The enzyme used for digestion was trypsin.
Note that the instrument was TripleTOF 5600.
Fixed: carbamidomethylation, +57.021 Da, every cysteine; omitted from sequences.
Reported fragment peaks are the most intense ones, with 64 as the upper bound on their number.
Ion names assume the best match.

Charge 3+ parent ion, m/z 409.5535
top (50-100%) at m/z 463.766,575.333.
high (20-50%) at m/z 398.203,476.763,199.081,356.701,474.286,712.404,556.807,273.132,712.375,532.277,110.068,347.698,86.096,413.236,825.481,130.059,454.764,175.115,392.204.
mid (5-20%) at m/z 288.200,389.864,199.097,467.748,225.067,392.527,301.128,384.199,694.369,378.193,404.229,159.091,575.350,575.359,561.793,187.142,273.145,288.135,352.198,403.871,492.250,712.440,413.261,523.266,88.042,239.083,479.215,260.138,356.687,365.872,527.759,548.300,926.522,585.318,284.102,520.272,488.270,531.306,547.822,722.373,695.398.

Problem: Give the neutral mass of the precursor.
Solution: Applying (m/z − 1.00728) × 3 yields 1225.639 Da.

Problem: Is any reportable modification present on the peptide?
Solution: Negative.

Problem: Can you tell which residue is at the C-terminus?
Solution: Arginine, i.e. R.

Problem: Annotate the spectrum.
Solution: 288.200 (y2) | 474.286 (y3) | 575.333 (y4) | 356.701 (y5²⁺) | 825.481 (y6) | 413.236 (y6²⁺) | 926.522 (y7) | 463.766 (y7²⁺) | 556.807 (y8²⁺) | 301.128 (b2) | 694.369 (y5-H2O) | 347.698 (y5-H2O²⁺) | 404.229 (y6-H2O²⁺) | 454.764 (y7-H2O²⁺) | 548.300 (y8-NH3²⁺) | 284.102 (b2-NH3) | 273.132 (a2) | 403.871 (prec-NH3³⁺) | 260.138 (internal WT-CO) | 288.135 (internal WT) | 352.198 (internal TIH) | 86.096 (L/I immonium) | 159.091 (W immonium)

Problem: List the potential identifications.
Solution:
* NWTIHTWIR	confident, 99%

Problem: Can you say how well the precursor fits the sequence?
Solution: m/z calculated: 409.5525. Resulting error: +2.5 ppm.